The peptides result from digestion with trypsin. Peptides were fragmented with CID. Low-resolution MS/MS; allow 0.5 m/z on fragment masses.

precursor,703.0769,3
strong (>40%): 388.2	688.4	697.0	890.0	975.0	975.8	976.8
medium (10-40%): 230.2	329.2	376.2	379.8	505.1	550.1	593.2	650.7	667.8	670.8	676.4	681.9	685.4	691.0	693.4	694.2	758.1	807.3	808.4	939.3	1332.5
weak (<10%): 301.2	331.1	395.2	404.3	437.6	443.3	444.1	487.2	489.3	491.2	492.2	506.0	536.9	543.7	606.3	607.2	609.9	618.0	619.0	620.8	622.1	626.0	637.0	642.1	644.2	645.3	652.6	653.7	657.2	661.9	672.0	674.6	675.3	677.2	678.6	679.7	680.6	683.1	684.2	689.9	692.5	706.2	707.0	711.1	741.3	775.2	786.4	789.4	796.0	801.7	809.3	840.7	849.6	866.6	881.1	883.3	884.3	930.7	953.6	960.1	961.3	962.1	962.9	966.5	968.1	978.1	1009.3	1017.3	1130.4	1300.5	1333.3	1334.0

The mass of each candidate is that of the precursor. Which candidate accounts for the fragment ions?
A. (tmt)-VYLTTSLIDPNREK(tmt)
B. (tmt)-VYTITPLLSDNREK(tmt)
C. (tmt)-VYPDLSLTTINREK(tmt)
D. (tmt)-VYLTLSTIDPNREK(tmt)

Answer: B
Matched b and y ions by option: 18 for A, 22 for B, 14 for C and 15 for D.

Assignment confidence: 98%
Annotated peaks:
m/z 301.2: a(1)
m/z 329.2: b(1)
m/z 376.2: y(1)
m/z 388.2: y(4)++
m/z 487.2: y(2)-H2O
m/z 492.2: b(2)
m/z 505.1: y(2)
m/z 506.0: y(2) M+1
m/z 593.2: b(3)
m/z 650.7: y(9)++
m/z 688.4: b(4)-H2O
m/z 697.0: parent-H2O+++
m/z 706.2: b(4)
m/z 707.0: b(4) M+1
m/z 758.1: y(11)++
m/z 775.2: y(4)
m/z 807.3: b(5)
m/z 808.4: y(12)++
m/z 866.6: b(13)++
m/z 890.0: y(13)++
m/z 1300.5: y(9)
m/z 1332.5: b(10)
m/z 1333.3: b(10) M+1